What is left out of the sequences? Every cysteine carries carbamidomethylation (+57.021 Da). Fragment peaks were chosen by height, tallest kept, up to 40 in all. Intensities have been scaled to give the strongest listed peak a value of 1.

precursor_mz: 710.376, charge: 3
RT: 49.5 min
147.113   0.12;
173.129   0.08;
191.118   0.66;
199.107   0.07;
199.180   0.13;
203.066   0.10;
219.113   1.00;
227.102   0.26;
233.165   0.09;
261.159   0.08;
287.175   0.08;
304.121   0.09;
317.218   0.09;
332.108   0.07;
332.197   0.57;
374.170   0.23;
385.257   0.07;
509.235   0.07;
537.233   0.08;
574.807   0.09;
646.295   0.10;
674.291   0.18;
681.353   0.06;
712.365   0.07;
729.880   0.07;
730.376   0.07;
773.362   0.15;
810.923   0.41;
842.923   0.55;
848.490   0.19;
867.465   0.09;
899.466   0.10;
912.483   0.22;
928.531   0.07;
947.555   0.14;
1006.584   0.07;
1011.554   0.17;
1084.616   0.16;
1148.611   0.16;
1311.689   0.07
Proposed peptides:
1. AFLLPEFYHVTVM(ox)FTGIK (99%)
Mods: oxidation on M13; Molecular formula: C104H153N21O25S; Share of listed intensity explained: 85%; Bond coverage: 10 of 17; Observed mass: 2128.106 Da; Order not fixed by the main ion series: A1-F2, P5-E6, F7-Y8, T11-V12, M13-T15, G16-I17
Interpreted peaks: y1 = 147.113; a2 = 191.118; int PE-CO = 199.107; b2 = 219.113; int PE = 227.102; int FL-CO = 233.165; int FL = 261.159; y3 = 317.218; b3 = 332.197; int PEF = 374.170; int PEFY = 537.233; y10 2+ = 574.807; int PEFYH = 674.291; y6 = 712.365; y12 2+ = 729.880; y12 2+ isotope = 730.376; int PEFYHV = 773.362; y14-CH4SO 2+ = 810.923; y14 2+ = 842.923; y8-CH4SO = 848.490; y15-CH4SO 2+ = 867.465; y15 2+ = 899.466; y8 = 912.483; y9-CH4SO = 947.555; y9 = 1011.554; y10-CH4SO = 1084.616; y10 = 1148.611

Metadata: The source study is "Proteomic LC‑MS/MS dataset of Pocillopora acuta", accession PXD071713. Sample: Pocillopora acuta. Sample details: material: whole larvae (pool of 10); time: stage 4 settler. The protease here was trypsin. The instrument was Q Exactive HF, and the fragmentation method was HCD.